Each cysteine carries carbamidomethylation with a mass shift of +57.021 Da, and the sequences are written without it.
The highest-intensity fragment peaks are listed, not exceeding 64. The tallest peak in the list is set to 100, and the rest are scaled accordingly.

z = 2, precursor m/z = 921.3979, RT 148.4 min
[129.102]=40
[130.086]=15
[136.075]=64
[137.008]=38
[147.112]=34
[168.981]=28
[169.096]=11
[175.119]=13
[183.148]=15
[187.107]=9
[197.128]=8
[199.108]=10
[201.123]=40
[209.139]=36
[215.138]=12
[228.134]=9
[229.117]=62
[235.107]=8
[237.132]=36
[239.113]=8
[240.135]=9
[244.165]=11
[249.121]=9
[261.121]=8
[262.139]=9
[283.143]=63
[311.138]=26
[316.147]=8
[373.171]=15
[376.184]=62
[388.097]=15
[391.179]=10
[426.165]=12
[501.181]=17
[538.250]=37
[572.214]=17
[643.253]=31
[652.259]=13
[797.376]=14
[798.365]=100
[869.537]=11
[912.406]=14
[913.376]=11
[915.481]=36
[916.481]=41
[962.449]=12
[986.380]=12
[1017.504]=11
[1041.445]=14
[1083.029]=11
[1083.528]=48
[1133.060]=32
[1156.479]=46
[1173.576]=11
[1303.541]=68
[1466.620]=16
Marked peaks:
m/z 147.112: y1 +K
m/z 262.139: y2 +N[Deamidated]
m/z 391.179: y3 +E
m/z 538.250: y4 +F
m/z 798.365: y6 +PY
m/z 912.406: y7 +N
m/z 1041.445: y8 +E
m/z 1156.479: y9 +D
m/z 1303.541: y10 +F
m/z 1466.620: y11 +Y
m/z 229.117: b2 +ID
m/z 376.184: b3 +F
m/z 129.102: y1-H2O
m/z 130.086: y1-NH3
m/z 373.171: y3-H2O
m/z 201.123: a2
m/z 261.121: internal PY
m/z 283.143: internal FY-CO
m/z 311.138: internal FY
m/z 426.165: internal DFY
m/z 652.259: internal PYFEN[Deamidated]
m/z 136.075: Imm-Y
Peptide candidates:
#1 IDFYFDENPYFEN[Deamidated]K: 0.99
Elemental formula: C88H112N16O28
Error: -1.1 ppm
Intensity explained: 56%
Bond coverage: 11 of 13
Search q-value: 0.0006
Residues the ladder does not order: I1-D2, P9-Y10

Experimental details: Organisms in this study: Macaca mulatta and Rattus norvegicus. Protein digestion was performed with trypsin. The mass spectrometer used for acquisition was Q Exactive.